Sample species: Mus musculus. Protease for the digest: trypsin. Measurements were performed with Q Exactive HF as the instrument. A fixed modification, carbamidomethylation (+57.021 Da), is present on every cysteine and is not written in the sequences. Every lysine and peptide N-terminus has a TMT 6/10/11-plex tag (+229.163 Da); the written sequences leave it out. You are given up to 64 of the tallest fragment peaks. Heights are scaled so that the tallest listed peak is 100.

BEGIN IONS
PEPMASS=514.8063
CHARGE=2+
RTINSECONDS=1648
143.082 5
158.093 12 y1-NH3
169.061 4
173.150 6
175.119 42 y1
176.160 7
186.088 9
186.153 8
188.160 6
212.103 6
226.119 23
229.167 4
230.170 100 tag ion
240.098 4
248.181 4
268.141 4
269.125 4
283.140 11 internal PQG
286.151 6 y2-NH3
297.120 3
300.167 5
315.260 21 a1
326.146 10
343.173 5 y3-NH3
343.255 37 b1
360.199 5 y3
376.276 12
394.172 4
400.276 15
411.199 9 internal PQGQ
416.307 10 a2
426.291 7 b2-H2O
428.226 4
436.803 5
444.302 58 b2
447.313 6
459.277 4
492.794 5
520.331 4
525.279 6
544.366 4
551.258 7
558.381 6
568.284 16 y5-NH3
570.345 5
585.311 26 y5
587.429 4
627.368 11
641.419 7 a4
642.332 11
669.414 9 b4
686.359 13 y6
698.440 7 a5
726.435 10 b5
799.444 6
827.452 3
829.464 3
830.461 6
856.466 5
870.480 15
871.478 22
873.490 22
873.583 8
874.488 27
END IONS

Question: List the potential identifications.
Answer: LTPQGQR
Chance of being right: 99%